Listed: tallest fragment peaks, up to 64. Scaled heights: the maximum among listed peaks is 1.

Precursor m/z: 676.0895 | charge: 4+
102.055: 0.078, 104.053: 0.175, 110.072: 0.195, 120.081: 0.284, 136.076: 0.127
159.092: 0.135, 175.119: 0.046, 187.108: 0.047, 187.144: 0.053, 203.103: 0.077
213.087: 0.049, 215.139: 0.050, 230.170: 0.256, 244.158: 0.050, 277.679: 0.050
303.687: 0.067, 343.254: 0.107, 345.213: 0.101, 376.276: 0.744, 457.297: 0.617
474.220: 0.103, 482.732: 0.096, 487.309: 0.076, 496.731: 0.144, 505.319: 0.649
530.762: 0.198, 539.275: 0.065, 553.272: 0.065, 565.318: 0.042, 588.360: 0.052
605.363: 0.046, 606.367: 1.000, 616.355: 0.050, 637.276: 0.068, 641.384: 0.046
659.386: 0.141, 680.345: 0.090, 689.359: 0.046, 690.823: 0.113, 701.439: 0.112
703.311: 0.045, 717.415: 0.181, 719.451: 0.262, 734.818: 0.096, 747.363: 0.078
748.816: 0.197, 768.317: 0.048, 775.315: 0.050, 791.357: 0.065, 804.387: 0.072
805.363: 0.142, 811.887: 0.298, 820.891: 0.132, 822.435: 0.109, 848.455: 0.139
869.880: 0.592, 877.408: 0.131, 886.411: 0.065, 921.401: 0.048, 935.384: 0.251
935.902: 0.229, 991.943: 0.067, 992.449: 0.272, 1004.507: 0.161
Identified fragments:
m/z 376.276: y1+ +K(tmt)
m/z 505.319: y2+ +E
m/z 606.367: y3+ +T
m/z 303.687: y3++
m/z 719.451: y4+ +L
m/z 343.254: b1+ +(tmt)-I
m/z 457.297: b2+ +N
m/z 717.415: b4+ +PY
m/z 848.455: b5+ +M
m/z 748.816: b10++
m/z 805.363: b11++ +I
m/z 869.880: b12++ +E
m/z 991.943: b14++ +MI
m/z 487.309: y2-H2O+
m/z 244.158: y2-H2O++
m/z 588.360: y3-H2O+
m/z 701.439: y4-H2O+
m/z 1004.507: b7-H3PO4+
m/z 820.891: b12-H3PO4++
m/z 886.411: b13-H3PO4++
m/z 187.144: int(LT-CO)
m/z 215.139: int(LT)
m/z 637.276: int(PC(cam)HIE)
m/z 768.317: int(PC(cam)HIEM)
m/z 102.055: imm E
m/z 104.053: imm M
m/z 110.072: imm H
m/z 136.076: imm Y
m/z 230.170: tag ion
Ranked matches:
1) (tmt)-INPYMSS(ph)PC(cam)HIEMILTEK(tmt)	moderate
2) (tmt)-INPYMS(ph)SPC(cam)HIEMILTEK(tmt)	very low
Too few site-determining ions to place the modification firmly.
Neutral mass: 2700.329 Da

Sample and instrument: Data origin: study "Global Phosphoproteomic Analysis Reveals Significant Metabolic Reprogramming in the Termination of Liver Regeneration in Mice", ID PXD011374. Sample source (organism): Mus musculus. Recorded for this sample: material: liver; extract: phosphopeptides (IMAC enrichment). The digestion used trypsin. Acquisition details: instrument Q Exactive Plus, fragmentation HCD.